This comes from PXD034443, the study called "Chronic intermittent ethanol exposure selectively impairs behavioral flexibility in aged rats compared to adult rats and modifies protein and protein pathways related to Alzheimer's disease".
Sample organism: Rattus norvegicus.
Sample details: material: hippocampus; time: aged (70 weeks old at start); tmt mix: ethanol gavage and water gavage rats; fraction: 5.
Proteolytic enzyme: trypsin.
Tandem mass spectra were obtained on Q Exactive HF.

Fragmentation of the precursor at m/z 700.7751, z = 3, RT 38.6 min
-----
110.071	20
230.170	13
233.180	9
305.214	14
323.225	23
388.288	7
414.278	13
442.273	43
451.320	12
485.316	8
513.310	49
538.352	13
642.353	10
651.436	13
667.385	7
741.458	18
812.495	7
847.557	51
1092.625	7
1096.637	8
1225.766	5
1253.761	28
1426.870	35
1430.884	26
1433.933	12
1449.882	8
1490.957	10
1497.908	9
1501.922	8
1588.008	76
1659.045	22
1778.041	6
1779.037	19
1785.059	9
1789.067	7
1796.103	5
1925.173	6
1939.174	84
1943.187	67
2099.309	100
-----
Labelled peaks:
* 1588.008 = y10+
* 847.557 = y5+
* 513.310 = b2+
* 442.273 = b1+
* 1253.761 = b7+
* 1659.045 = y11+
* 110.071 = imm(H)
* 741.458 = internal-PGPGK(tmtpro)
* 305.214 = tag ion
* 414.278 = a1+
* 651.436 = y3+
* 538.352 = y2+
* 1433.933 = y8+
* 451.320 = y1+
* 1490.957 = y9+
* 1449.882 = b9+
* 485.316 = a2+
* 667.385 = b4+
* 1225.766 = a7+
Best match: (tmtpro)-HAPGPGK(tmtpro)PVLSK(tmtpro)
Match confidence: 99%
Mods: a TMTpro tag on the N-terminus, a TMTpro tag on K7 and a TMTpro tag on K12
Elemental formula: C78[13C]21H165N19[15N]6O23
Calculated mass: 2099.3037 Da
Bond coverage: 8 of 11
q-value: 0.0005